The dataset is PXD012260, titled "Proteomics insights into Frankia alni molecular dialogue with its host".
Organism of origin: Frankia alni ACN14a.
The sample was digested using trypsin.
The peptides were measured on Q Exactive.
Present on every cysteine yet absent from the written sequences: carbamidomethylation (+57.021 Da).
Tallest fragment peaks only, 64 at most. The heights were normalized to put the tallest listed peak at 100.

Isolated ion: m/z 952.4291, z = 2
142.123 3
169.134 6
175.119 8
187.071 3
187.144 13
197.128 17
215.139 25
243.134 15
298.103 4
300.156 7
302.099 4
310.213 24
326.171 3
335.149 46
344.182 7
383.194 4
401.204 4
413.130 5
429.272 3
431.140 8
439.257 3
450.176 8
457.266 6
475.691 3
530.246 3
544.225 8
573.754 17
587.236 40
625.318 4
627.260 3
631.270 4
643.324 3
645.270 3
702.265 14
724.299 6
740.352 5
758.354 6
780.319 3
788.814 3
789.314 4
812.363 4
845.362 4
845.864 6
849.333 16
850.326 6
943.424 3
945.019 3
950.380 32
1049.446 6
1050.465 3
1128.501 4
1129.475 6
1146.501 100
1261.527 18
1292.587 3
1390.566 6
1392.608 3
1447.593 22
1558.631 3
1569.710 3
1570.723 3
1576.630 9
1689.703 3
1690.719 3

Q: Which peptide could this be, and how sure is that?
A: LTLEGEDPVTFDHDCR 0.99

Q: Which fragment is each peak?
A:
y(1) 175.12
y(2) 335.15
y(3) 450.18
y(4) 587.24
y(5) 702.27
y(6) 849.33
y(7) 950.38
y(8) 1049.45
y(9) 1146.50
y(9)^2 573.75
y(10) 1261.53
y(10)^2 631.27
y(11) 1390.57
y(12) 1447.59
y(12)^2 724.30
y(13) 1576.63
y(13)^2 788.81
y(14) 1689.70
y(14)^2 845.36
b(2) 215.14
b(4) 457.27
b(6) 643.32
b(7) 758.35
b(14) 1569.71
y(9)-18 1128.50
y(9)-17 1129.48
y(13)-18 1558.63
b(2)-18 197.13
b(3)-18 310.21
b(4)-18 439.26
b(6)-18 625.32
b(7)-18 740.35
a(2) 187.14
a(4) 429.27
parent-18^2 943.42
EG internal 187.07
LE internal 243.13
LEG internal 300.16
GED internal 302.10
TLE-18 internal 326.17
TLE internal 344.18
TLEG internal 401.20
EGED internal 431.14
y(13)^2 isotope 789.31
y(14)^2 isotope 845.86
b(14) isotope 1570.72
y(14) isotope 1690.72

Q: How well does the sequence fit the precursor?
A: Theoretical m/z 952.4282; mass error +1.0 ppm.

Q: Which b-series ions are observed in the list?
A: b2, b4, b6, b7 and b14.

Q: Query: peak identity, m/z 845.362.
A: m/z 845.362 is due to y(14)^2, that is, the last 14 residues (LEGEDPVTFDHDCR), charge 2+.

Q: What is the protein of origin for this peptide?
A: Succinate dehydrogenase iron-sulfur protein (sdhB, Q0RE26), residues 44 to 59.